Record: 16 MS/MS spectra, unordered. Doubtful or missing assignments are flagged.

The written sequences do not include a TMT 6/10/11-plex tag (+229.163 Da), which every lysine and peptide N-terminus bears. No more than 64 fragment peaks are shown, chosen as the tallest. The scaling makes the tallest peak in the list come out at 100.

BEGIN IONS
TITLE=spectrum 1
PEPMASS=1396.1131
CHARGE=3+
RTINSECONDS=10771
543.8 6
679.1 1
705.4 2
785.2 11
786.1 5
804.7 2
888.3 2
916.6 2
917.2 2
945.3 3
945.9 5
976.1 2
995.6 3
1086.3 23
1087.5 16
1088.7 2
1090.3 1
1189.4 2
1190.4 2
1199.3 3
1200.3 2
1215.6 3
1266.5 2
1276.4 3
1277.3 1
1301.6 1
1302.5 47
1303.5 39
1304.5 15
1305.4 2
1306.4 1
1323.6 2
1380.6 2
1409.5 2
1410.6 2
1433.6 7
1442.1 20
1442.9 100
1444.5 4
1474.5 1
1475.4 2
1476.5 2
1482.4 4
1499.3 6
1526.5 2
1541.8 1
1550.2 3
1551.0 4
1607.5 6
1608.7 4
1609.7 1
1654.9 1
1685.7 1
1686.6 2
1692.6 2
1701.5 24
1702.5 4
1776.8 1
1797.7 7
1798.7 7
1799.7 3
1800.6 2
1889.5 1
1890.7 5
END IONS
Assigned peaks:
- y9, 1086.3
- y9++, 543.8
- y12 +PLL, 1409.5
- y16++, 888.3
- y18++ +GG, 945.3
- y24++, 1215.6
- y25++ +T, 1266.5
- y29++, 1442.1
- b6, 785.2
- b10, 1189.4
- b11 +L, 1302.5
- b31++, 1550.2
- b6 isotope, 786.1
- y9 isotope, 1087.5
- b11 isotope, 1303.5
- y12 isotope, 1410.6
Shortlist:
- ASPATQPPPLLPPSATGPDATVGGPAPTPLLPPSATASVK via the M+1 peak (prob. 90%)
Calculated monoisotopic mass: 4184.3139 Da; From protein: KH domain-containing, RNA-binding, signal transduction-associated protein 1 (KHDRBS1, Q07666); Order not shown by the fragments: A1-Q6, P7-L10, P12-A15, G17-V22, P25-T28, P29-L31, P32-K40

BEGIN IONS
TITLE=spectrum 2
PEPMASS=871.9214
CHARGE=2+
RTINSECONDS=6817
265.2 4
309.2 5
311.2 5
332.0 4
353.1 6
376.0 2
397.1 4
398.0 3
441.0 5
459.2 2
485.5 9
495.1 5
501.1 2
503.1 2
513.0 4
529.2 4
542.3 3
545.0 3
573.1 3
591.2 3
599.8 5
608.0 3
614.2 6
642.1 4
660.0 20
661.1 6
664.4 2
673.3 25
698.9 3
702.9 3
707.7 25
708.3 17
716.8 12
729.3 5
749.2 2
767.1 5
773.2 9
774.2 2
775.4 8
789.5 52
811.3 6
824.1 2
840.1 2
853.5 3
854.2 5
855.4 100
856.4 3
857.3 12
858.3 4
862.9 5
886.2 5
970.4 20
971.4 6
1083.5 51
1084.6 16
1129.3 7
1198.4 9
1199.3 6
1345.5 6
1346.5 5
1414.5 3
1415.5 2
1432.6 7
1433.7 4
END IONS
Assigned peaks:
- y3 +SYE, 398.0
- y4 +M[Oxidation], 545.0
- y5 +D, 660.0
- y6 +L, 773.2
- y7 +L, 886.2
- y9 +DQ, 1129.3
- b3 +GVD, 501.1
- b4 +L, 614.2
- b5 +D, 729.3
- b6 +Q, 857.3
- b7 +L, 970.4
- b8 +L, 1083.5
- b9 +D, 1198.4
- b10 +M[Oxidation], 1345.5
- b11 +S, 1432.6
- y5-H2O, 642.1
- b11-H2O, 1414.5
- p-H2O++, 862.9
- y5 isotope, 661.1
- y6 isotope, 774.2
- b6 isotope, 858.3
- b7 isotope, 971.4
- b8 isotope, 1084.6
- b9 isotope, 1199.3
- b10 isotope, 1346.5
- b11 isotope, 1433.7
Shortlist:
- GVDLDQLLDM[Oxidation]SYE (prob. 99%)
Calculated monoisotopic mass: 1741.8283 Da; From protein: Small ribosomal subunit protein uS19 (RPS15, P62841); Order not shown by the fragments: G1-D3, Y12-E13

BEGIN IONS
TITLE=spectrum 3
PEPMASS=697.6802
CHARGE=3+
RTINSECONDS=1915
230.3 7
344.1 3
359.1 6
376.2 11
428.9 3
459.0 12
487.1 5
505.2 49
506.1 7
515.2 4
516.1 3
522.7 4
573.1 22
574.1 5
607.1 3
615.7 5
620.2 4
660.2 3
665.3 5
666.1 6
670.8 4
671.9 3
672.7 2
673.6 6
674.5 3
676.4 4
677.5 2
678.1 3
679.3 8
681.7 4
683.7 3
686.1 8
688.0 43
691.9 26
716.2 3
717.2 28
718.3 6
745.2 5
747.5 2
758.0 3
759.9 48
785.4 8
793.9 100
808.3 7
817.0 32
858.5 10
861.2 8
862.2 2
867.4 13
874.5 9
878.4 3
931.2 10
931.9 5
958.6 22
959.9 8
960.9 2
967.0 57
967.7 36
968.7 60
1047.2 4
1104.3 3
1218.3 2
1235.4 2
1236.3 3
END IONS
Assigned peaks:
- y1 +K, 376.2
- y2 +E, 505.2
- y3 +D, 620.2
- y4 +P, 717.2
- y8++, 522.7
- y9++ +W, 615.7
- y10++ +N, 672.7
- y11++ +S, 716.2
- y12++ +S, 759.9
- y13++ +N, 817.0
- y14++ +N[Deamidated], 874.5
- b1 +N, 344.1
- b2 +N[Deamidated], 459.0
- b3 +N, 573.1
- b4 +S, 660.2
- b6 +SN, 861.2
- b8 +WG, 1104.3
- b10 +GG, 1218.3
- b11++ +R, 688.0
- b13++ +PD, 793.9
- b14++ +E, 858.5
- y2-H2O, 487.1
- b7-H2O++, 515.2
- p-H2O+++, 691.9
- y2 isotope, 506.1
- b3 isotope, 574.1
- y4 isotope, 718.3
- b6 isotope, 862.2
Shortlist:
- NN[Deamidated]NSSNWGGGRPDEK (prob. 75%)
- NNN[Deamidated]SSNWGGGRPDEK (prob. 20%)
From protein: Trinucleotide repeat-containing gene 6B protein (TNRC6B, Q9UPQ9)

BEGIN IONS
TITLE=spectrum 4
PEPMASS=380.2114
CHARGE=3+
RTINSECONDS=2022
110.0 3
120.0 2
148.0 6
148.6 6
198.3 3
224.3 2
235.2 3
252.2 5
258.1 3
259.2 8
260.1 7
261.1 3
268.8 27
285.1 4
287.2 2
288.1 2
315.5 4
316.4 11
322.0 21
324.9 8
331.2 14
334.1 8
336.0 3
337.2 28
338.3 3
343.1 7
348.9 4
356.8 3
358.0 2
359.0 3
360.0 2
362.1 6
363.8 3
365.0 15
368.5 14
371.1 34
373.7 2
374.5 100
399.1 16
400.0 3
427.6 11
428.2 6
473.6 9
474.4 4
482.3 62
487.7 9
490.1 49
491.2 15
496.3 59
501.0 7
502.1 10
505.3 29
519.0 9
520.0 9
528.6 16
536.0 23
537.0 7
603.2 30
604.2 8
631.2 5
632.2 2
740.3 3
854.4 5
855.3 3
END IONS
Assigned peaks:
- y1 +E, 148.0
- y2 +H, 285.1
- y3 +N, 399.1
- y4 +H, 536.0
- y4++, 268.8
- b1 +L, 343.1
- b2 +F, 490.1
- b3 +I, 603.2
- b4 +H, 740.3
- b4++, 371.1
- b5 +N, 854.4
- b5++, 427.6
- b6++ +H, 496.3
- b6+++, 331.2
- y4-NH3, 519.0
- b6-NH3++ or b6-H2O++, 487.7
- p-H2O+++, 374.5
- immonium H, 110.0
- immonium F, 120.0
- y3 isotope, 400.0
- b2 isotope, 491.2
- y4 isotope, 537.0
- b3 isotope, 604.2
- b5 isotope, 855.3
Shortlist:
- LFIHNHE (prob. 99%)
Calculated monoisotopic mass: 1137.6134 Da; From protein: Procollagen-lysine,2-oxoglutarate 5-dioxygenase 1 (PLOD1, Q02809); Order not shown by the fragments: none

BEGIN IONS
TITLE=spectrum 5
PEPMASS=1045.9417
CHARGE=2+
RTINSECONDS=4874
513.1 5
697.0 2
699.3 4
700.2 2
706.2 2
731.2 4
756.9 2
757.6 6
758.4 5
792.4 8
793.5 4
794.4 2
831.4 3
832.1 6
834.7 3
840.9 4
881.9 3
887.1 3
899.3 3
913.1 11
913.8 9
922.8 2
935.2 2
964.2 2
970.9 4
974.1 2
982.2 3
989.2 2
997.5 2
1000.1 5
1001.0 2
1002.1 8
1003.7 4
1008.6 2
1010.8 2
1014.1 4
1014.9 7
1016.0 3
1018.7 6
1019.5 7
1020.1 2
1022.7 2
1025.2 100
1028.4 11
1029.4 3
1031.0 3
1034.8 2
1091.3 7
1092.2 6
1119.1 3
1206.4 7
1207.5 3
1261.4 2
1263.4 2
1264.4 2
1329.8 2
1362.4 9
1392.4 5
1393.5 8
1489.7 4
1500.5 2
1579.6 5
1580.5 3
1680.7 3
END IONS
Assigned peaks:
- y4, 513.1
- y5 +W, 699.3
- y8 +DGE, 1000.1
- b4, 706.2
- b6 +DN, 935.2
- b8 +GV, 1091.3
- b9 +D, 1206.4
- b10 +G, 1263.4
- b11 +E, 1392.4
- y8-H2O, 982.2
- a7, 964.2
- y8 isotope, 1001.0
- b8 isotope, 1092.2
- b9 isotope, 1207.5
- b10 isotope, 1264.4
Shortlist:
- QYANDNGVDGEWTYDD (prob. 70%)

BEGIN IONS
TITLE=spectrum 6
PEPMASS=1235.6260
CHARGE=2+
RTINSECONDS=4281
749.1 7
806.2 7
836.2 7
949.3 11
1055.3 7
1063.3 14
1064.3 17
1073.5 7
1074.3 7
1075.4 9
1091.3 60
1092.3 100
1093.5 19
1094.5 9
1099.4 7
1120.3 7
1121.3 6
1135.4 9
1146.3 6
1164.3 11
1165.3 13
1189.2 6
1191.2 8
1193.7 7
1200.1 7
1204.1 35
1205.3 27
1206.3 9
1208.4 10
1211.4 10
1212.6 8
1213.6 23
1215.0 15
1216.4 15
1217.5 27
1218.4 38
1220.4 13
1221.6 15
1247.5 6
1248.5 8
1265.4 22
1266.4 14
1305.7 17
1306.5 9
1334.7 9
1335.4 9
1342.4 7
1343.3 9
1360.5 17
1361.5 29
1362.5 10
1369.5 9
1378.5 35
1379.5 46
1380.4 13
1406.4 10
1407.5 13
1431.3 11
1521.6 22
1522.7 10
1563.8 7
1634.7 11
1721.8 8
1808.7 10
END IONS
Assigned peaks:
- y7, 806.2
- y10 +PST, 1091.3
- y12 +TL, 1305.7
- y13 +T, 1406.4
- b6, 749.1
- b7 +S, 836.2
- b8 +L, 949.3
- b9 +N, 1063.3
- b10 +T, 1164.3
- b11 +T, 1265.4
- b12 +L, 1378.5
- y10-H2O, 1073.5
- b10-H2O, 1146.3
- b11-H2O, 1247.5
- b11-NH3, 1248.5
- b12-H2O, 1360.5
- b12-NH3, 1361.5
- b11 isotope, 1266.4
- y12 isotope, 1306.5
- b12-NH3 isotope, 1362.5
Shortlist:
- NSGSSSSLNTTLPSTSAWSSIR via the M+1 peak (prob. 75%)
- NSGSSSSLN[Deamidated]TTLPSTSAWSSIR (prob. 15%)
From protein: Trinucleotide repeat-containing gene 6A protein (TNRC6A, Q8NDV7)

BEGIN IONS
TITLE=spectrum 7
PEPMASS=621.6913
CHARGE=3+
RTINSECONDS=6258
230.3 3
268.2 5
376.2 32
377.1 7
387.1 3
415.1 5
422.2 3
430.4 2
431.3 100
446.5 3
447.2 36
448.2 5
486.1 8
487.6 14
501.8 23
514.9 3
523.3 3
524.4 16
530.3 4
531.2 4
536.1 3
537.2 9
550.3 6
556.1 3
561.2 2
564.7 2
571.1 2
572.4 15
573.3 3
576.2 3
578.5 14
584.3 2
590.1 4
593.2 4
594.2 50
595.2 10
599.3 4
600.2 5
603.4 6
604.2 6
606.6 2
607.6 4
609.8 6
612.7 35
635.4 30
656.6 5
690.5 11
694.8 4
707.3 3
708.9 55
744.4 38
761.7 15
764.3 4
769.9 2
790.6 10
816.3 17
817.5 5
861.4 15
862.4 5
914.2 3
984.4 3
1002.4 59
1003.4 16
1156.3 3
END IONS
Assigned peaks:
- y1 +K, 376.2
- y2 +A, 447.2
- y3 +F, 594.2
- y4 +L, 707.3
- y6 +PG, 861.4
- y6++, 431.3
- y7++ +W, 524.4
- b3 +NVE, 572.4
- b5 +PF, 816.3
- b6 +W, 1002.4
- b6++, 501.8
- b7++ +P, 550.3
- b8++ +G, 578.5
- b9++ +L, 635.4
- b10++ +F, 708.9
- b11++ +A, 744.4
- y3-H2O, 576.2
- b6-H2O, 984.4
- a2, 415.1
- y1 isotope, 377.1
- y2 isotope, 448.2
- b3 isotope, 573.3
- y3 isotope, 595.2
- y6 isotope, 862.4
- b6 isotope, 1003.4
Shortlist:
- NVEPFWPGLFAK (prob. 99%)
Calculated monoisotopic mass: 1862.0496 Da; From protein: Large ribosomal subunit protein P1 (RPLP1, P05386); Order not shown by the fragments: N1-E3, P4-F5

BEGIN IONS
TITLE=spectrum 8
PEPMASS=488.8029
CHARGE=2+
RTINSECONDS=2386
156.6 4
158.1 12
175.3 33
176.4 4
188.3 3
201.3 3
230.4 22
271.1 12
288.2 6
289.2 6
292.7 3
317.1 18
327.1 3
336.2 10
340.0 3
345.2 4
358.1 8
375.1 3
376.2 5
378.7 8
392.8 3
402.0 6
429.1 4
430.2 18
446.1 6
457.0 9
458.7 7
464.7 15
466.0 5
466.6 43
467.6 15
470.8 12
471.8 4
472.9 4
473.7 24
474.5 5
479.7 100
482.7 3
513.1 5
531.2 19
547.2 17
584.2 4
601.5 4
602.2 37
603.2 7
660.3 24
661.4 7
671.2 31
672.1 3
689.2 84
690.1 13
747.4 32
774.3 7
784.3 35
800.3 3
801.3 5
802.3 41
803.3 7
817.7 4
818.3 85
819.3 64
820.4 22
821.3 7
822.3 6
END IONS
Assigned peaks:
- y2 +LR, 288.2
- y3 +S, 375.1
- y4 +A, 446.1
- y5 +T, 547.2
- y6 +I, 660.3
- b1 +S, 317.1
- b2 +I, 430.2
- b3 +T, 531.2
- b4 +A, 602.2
- b5 +S, 689.2
- b6 +L, 802.3
- y1-NH3, 158.1
- y2-NH3, 271.1
- y3-NH3, 358.1
- y4-NH3, 429.1
- b3-H2O, 513.1
- b4-H2O, 584.2
- b5-H2O, 671.2
- b6-H2O, 784.3
- p-H2O++, 479.7
- b4 isotope, 603.2
- y6 isotope, 661.4
- b5-H2O isotope, 672.1
- b5 isotope, 690.1
- b6 isotope, 803.3
Shortlist:
- SITASLR (prob. 99%)
Calculated monoisotopic mass: 975.5916 Da; Order not shown by the fragments: none

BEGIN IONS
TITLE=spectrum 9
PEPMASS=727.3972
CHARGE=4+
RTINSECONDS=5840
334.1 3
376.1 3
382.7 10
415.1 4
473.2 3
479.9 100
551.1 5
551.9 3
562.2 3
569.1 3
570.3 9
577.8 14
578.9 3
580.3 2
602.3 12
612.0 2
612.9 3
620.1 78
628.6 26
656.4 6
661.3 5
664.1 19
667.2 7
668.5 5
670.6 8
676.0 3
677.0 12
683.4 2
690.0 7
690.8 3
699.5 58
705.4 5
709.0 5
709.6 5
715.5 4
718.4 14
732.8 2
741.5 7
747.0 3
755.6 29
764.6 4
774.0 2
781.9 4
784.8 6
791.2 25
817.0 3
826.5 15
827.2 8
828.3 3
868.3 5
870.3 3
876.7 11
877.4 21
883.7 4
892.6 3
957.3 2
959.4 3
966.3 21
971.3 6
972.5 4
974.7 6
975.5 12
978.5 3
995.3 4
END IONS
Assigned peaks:
- y2 +PK, 473.2
- y3 +P, 570.3
- y5++ +PP, 382.7
- y7++ +PP, 479.9
- y9++ +PV, 577.8
- y10++ +T, 628.6
- y11++ +A, 664.1
- y12++ +A, 699.5
- y16++, 892.6
- b12++, 755.6
- b13++ +A, 791.2
- b14++ +A, 826.5
- b16-H3PO4++, 876.7
Shortlist:
- TLSS[Phospho]PSLQTDGIAATPVPPPPPPK (prob. 55%)
- TLSSPS[Phospho]LQTDGIAATPVPPPPPPK (prob. 30%)
- TLS[Phospho]SPSLQTDGIAATPVPPPPPPK (prob. 10%)
From protein: Dedicator of cytokinesis protein 5 (DOCK5, Q9H7D0)

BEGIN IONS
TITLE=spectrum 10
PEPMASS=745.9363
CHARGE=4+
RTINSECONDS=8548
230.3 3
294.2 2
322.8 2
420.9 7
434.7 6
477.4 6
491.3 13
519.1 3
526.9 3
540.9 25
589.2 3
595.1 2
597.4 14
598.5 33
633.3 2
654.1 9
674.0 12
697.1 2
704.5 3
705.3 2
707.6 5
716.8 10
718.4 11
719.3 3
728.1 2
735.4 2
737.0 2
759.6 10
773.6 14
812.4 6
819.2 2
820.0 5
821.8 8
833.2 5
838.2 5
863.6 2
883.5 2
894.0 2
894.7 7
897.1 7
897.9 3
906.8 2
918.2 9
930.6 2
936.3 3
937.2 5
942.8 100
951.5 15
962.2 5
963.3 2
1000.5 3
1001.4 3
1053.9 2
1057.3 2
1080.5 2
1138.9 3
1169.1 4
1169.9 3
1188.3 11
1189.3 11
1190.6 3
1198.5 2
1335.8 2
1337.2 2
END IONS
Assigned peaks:
- y4, 519.1
- y6 +QW, 833.2
- y10++, 773.6
- y11++ +E, 838.2
- y12++ +I, 894.7
- y13++ +I, 951.5
- y14++ +V, 1000.5
- y17++ +E[Dehydrated]IL, 1169.1
- b2++ +KG, 322.8
- b5++ +E[Dehydrated]IL, 491.3
- b6++ +V, 540.9
- b7++ +I, 597.4
- b8++ +I, 654.1
- b9++ +E, 718.4
- b10++ +K, 897.1
- b10+++, 598.5
- b12+++ +PE, 674.0
- b13+++ +E, 716.8
- b14++ +Q, 1138.9
- b14+++, 759.6
Shortlist:
- KGE[Dehydrated]ILVIIEKPEEQWWSAR (prob. 85%)
Calculated monoisotopic mass: 2979.7154 Da; From protein: Crk-like protein (CRKL, P46109); Order not shown by the fragments: K1-G2, E3-L5, P11-E12, W16-R19

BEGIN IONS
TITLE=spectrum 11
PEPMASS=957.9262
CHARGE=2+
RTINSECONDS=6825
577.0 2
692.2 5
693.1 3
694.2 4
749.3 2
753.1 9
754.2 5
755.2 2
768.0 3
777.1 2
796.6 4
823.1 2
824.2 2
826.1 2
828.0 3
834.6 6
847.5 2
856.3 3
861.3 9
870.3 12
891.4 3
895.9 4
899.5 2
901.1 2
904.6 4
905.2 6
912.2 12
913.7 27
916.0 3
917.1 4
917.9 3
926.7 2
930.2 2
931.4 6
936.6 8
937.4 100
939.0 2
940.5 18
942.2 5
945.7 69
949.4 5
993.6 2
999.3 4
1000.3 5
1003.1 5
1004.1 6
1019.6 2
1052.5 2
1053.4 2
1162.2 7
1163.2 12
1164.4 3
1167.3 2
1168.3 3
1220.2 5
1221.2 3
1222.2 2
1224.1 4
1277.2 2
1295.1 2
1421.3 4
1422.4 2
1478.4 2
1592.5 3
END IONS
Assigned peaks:
- y10, 753.1
- y12 +SY, 1003.1
- b6, 692.2
- b8 +GY, 912.2
- b9 +S, 999.3
- b10 +Y, 1162.2
- b6 isotope, 693.1
- y10 isotope, 754.2
Shortlist:
- GGGGSFGYSYGGGSGGGFSA (prob. 80%)

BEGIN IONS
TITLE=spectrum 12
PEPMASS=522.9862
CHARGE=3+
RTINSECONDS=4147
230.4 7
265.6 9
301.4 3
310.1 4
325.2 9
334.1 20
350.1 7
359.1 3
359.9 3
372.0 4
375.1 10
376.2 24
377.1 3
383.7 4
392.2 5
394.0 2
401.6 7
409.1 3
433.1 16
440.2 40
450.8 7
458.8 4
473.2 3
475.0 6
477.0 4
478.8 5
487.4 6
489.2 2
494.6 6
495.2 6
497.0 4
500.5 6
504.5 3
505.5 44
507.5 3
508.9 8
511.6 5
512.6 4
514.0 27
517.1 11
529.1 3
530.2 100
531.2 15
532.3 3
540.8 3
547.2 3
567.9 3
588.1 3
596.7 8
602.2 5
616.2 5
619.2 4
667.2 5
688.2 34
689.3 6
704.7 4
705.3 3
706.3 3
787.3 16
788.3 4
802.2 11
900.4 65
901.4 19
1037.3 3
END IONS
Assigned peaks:
- y1 +K, 376.2
- y2 +G, 433.1
- y3 +P, 530.2
- y3++, 265.6
- y4 +H, 667.2
- y4++, 334.1
- y6++ +VL, 440.2
- b4, 688.2
- b5 +V, 787.3
- b6 +L, 900.4
- b6++, 450.8
- b8++ +HP, 567.9
- y1-NH3, 359.1
- p-H2O+++, 517.1
- y1 isotope, 377.1
- y3 isotope, 531.2
- b4 isotope, 689.3
- b5 isotope, 788.3
- b6 isotope, 901.4
Shortlist:
- MVIDVLHPGK (prob. 99%)
Calculated monoisotopic mass: 1565.9369 Da; From protein: Small ribosomal subunit protein eS24 (RPS24, P62847); Order not shown by the fragments: M1-D4

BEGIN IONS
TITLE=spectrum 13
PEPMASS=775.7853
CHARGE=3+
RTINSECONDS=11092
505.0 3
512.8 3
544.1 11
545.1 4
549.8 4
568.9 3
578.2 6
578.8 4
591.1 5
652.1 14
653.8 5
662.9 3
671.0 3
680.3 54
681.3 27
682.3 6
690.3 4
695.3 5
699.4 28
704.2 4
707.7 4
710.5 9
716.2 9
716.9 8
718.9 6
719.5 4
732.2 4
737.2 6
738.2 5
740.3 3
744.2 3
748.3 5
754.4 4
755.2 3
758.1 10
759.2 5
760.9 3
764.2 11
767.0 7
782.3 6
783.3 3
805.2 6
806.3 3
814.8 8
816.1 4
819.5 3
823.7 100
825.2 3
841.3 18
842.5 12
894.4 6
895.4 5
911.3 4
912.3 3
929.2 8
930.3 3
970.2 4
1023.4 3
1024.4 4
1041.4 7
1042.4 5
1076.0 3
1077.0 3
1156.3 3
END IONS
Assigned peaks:
- y6, 680.3
- y8 +IT, 894.4
- y13++, 699.4
- b3 +SVQ, 544.1
- b6 +PTV, 841.3
- b8 +SL, 1041.4
- b11++ +GGF, 652.1
- b12++ +E, 716.2
- b14++ +IT, 823.7
- b3 isotope, 545.1
- y6 isotope, 681.3
- b8 isotope, 1042.4
Shortlist:
- SVQPTVSLGGFEITPPVVLR (prob. 75%)

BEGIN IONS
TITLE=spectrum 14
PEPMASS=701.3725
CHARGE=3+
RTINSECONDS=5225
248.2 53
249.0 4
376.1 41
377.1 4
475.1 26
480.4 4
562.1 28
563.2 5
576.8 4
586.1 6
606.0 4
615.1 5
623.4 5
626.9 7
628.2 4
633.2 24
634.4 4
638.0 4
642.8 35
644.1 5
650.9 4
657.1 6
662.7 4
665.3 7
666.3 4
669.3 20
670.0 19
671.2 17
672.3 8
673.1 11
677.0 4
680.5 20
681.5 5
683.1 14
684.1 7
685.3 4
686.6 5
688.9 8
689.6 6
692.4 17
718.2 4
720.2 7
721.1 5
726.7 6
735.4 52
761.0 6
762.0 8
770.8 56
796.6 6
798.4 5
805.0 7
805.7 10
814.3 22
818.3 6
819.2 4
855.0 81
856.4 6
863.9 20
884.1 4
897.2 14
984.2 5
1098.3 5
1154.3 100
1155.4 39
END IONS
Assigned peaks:
- y1 +K, 376.1
- y2 +V, 475.1
- y3 +S, 562.1
- y4 +A, 633.2
- y7 +GGA, 818.3
- b5, 798.4
- b6 +V, 897.2
- b7 +S, 984.2
- b8 +N, 1098.3
- b9++ +W, 642.8
- b12++ +GGA, 735.4
- b13++ +A, 770.8
- b14++ +S, 814.3
- b15++ +V, 863.9
- b15-H2O++, 855.0
- b14-H2O++ or b14-NH3++, 805.7
- y1 isotope, 377.1
- y3 isotope, 563.2
- y7 isotope, 819.2
Shortlist:
- PQDNNVSNWGGAASVK (prob. 90%)
Calculated monoisotopic mass: 2101.0958 Da; From protein: Trinucleotide repeat-containing gene 6C protein (TNRC6C, Q9HCJ0); Order not shown by the fragments: P1-N5, G10-A12

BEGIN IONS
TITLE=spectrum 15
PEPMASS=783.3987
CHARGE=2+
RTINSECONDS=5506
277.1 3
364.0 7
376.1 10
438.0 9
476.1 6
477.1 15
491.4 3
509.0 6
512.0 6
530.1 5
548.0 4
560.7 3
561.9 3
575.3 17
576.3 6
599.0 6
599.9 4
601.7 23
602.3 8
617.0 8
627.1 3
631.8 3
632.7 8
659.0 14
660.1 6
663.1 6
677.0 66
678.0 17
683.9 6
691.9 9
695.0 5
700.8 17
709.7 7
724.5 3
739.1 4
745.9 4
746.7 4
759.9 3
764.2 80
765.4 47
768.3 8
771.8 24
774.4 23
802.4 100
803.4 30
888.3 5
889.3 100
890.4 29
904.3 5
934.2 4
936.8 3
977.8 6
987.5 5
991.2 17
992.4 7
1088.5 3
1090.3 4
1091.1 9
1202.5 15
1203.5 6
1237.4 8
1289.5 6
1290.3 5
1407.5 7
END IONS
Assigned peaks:
- y2 +EE, 277.1
- y3 +S, 364.0
- y6 +PDT, 677.0
- y7 +S, 764.2
- y9 +GL, 934.2
- y10 +G, 991.2
- y11 +V, 1090.3
- y12 +F, 1237.4
- b2 +VF, 476.1
- b3 +V, 575.3
- b6 +GGL, 802.4
- b7 +S, 889.3
- b10 +PDT, 1202.5
- b11 +S, 1289.5
- y6-H2O, 659.0
- p-H2O++, 774.4
- b3 isotope, 576.3
- y6-H2O isotope, 660.1
- y6 isotope, 678.0
- y7 isotope, 765.4
- b6 isotope, 803.4
- b7 isotope, 890.4
- y10 isotope, 992.4
- b10 isotope, 1203.5
Shortlist:
- VFVGGLSPDTSEE (prob. 99%)
Calculated monoisotopic mass: 1564.7824 Da; From protein: Heterogeneous nuclear ribonucleoprotein D-like (HNRNPDL, O14979); Order not shown by the fragments: G5-L6, P8-T10

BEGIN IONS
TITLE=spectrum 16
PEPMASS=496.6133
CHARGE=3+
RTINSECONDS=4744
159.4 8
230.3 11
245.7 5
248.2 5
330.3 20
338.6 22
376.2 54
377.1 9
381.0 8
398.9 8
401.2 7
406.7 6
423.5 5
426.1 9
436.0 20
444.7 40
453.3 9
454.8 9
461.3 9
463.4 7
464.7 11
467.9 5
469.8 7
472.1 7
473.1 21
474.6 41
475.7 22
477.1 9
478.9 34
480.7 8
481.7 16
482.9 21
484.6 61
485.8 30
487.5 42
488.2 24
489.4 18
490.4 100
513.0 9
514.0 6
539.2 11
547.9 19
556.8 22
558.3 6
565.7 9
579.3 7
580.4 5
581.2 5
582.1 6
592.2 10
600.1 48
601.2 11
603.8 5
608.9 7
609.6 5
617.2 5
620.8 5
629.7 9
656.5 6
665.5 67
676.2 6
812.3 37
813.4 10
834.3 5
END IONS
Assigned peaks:
- y1 +K, 376.2
- y2++ +N, 245.7
- y3 +W, 676.2
- y3++, 338.6
- y5++ +PD, 444.7
- y8++ +VSS, 581.2
- b2 +PV, 426.1
- b3 +S, 513.0
- b4 +S, 600.1
- b6 +PD, 812.3
- b6++, 406.7
- b8++ +WN, 556.8
- y2-NH3, 473.1
- b8-H2O++, 547.9
- y1 isotope, 377.1
- b4 isotope, 601.2
- b6 isotope, 813.4
Shortlist:
- PVSSPDWNK (prob. 99%)
Calculated monoisotopic mass: 1486.8186 Da; From protein: Trinucleotide repeat-containing gene 6A protein (TNRC6A, Q8NDV7); Order not shown by the fragments: P5-D6

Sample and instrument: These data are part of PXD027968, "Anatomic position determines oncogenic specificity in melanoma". Organism(s): Homo sapiens. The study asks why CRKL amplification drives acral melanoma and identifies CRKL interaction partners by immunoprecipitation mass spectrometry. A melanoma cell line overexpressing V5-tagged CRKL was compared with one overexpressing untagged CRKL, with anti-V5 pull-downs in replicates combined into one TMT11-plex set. Cell lysis, anti-V5 immunoprecipitation on Protein G beads, on-bead trypsin/LysC digestion, TMT11-plex labelling, high-pH reversed-phase fractionation into 4 fractions; EASY-nLC 1200 with Orbitrap Fusion Lumos, MS3 SPS. Sample details: strain: WM3918; material: melanoma cells; genotype: CRKL overexpression; extract: anti-V5 immunoprecipitation; multiplexed groups: V5-tagged CRKL bait (6 replicates) and untagged CRKL control (5 replicates). The sample was digested using trypsin. Precursors were fragmented using CID; instrument: Orbitrap Fusion Lumos. The fragment scans are low resolution (about ±0.5 m/z).